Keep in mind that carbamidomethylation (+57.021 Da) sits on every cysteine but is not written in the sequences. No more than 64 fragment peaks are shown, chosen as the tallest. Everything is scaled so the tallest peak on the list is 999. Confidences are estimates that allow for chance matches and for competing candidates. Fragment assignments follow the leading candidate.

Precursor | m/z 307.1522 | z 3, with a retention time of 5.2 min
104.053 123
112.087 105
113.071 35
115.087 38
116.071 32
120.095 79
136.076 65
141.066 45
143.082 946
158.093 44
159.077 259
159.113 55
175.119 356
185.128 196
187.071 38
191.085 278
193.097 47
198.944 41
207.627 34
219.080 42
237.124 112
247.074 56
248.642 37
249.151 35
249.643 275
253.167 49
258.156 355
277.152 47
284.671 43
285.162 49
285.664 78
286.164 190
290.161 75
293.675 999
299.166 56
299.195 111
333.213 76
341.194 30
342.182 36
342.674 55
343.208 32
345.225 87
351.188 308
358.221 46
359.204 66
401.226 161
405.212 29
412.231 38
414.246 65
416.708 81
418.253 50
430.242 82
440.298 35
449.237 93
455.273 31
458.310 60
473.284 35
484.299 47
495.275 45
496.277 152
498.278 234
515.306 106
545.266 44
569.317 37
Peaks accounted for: {"175.119": "y1 +R", "418.253": "y3 +SR", "515.306": "y4 +P", "258.156": "y4^2", "293.675": "y5^2 +A", "351.188": "y6^2 +D", "416.708": "y7^2 +M", "219.080": "b2 +SM", "158.093": "y1-NH3", "401.226": "y3-NH3", "498.278": "y4-NH3", "249.151": "y4-H2O^2", "249.643": "y4-NH3^2", "569.317": "y5-NH3", "284.671": "y5-H2O^2", "285.162": "y5-NH3^2", "342.182": "y6-H2O^2", "342.674": "y6-NH3^2", "191.085": "a2", "159.077": "DA-CO internal", "187.071": "DA internal", "247.074": "MD internal", "341.194": "PSR internal", "412.231": "APSR internal", "104.053": "immonium M", "112.087": "immonium R-NH3"}
Best match: SMDAPSRR - 0.99
Modified residues: none; Bond coverage: 6 of 7; From protein: U2 snRNP-associated SURP motif-containing protein (U2SURP, O15042); Species: Homo sapiens

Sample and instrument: Sample source (organism): Homo sapiens. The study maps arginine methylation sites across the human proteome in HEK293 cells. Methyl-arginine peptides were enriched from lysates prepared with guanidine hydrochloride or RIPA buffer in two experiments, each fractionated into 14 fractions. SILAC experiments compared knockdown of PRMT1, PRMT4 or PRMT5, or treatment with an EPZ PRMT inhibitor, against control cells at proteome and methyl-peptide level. Sample details: strain: HEK293; material: cells; extract: total proteome; method: SILAC labelling; fraction: 12. Digest: trypsin. Ion dissociation was performed by HCD.